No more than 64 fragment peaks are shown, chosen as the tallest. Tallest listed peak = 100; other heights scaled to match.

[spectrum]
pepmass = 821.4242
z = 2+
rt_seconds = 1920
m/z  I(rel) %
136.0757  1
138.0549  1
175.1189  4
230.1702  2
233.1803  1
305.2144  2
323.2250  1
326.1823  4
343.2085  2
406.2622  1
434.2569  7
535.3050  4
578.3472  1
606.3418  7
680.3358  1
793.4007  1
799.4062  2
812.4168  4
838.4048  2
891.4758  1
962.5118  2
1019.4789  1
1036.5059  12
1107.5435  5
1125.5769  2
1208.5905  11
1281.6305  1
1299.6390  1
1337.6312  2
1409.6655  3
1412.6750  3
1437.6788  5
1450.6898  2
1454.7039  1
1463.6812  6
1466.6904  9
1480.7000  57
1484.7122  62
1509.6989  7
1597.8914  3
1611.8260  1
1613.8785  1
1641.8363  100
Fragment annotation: 175.12 [y1] | 343.21 [y3] | 680.34 [y6] | 838.40 [y8] | 1036.51 [y10] | 1107.54 [y11] | 1208.59 [y12] | 434.26 [b1] | 535.31 [b2] | 606.34 [b3] | 891.48 [b6] | 962.51 [b7] | 1125.58 [b8] | 1299.64 [b10] | 326.18 [y3-17] | 1019.48 [y10-17] | 1281.63 [b10-18] | 406.26 [a1] | 578.35 [a3] | 812.42 [prec-18^2] | 1641.84 [prec] | 136.08 [immonium Y] | 305.21 [whole tag]
Suggested sequence: (tmtpro)-ETAPTSAYSSPAR
Confidence in the match: near certain, 99%
Modified residues: a TMTpro tag on the N-terminus | Precursor error: +0.5 ppm | Cleavages seen: 9 of 12 | Neutral mass: 1640.834 Da

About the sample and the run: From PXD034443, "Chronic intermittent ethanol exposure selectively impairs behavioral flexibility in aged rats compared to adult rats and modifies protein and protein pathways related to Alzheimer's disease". Organism of origin: Rattus norvegicus. Conditions of this sample: material: hippocampus; time: aged (70 weeks old at start); tmt mix: ethanol gavage and water gavage rats; fraction: 15. Proteolysis: trypsin. Data acquired on Q Exactive HF.